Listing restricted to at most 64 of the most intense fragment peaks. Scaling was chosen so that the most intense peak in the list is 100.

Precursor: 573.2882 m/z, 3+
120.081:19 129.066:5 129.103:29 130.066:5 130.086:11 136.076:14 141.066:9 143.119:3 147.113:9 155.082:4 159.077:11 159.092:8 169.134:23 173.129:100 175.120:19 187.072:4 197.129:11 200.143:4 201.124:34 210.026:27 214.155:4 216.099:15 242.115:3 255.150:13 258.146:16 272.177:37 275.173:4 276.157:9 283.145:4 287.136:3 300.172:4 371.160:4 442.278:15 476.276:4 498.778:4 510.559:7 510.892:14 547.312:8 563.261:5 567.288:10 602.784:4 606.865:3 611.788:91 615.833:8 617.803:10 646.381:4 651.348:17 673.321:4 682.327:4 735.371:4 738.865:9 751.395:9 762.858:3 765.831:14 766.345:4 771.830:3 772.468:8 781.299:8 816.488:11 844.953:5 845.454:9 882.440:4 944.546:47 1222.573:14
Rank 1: WIPVPGEGGHMDIGPR - 90%
Mods: none; Formula: C77H116N22O21S; Bond coverage: 7 of 15; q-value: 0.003; Neutral mass: 1716.843 Da
Matched peaks: W immonium = 159.092, y1 = 175.120, y2-NH3 = 255.150, y2 = 272.177, b2 = 300.172, y4 = 442.278, y11²⁺ = 563.261, precursor-H2O³⁺ = 567.288, y12-H2O²⁺ = 602.784, y12²⁺ = 611.788, y8 = 882.440, y12 = 1222.573
Looks chimeric with: TVGAGIVASIKE/2 at m/z 572.83, with b2 = 201.124, b3 = 258.146, y2 = 276.157, y4 = 476.276, y5 = 547.312, y6 = 646.381, y8 = 816.488, y10 = 944.546

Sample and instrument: Protease for the digest: trypsin. Measured on Q Exactive.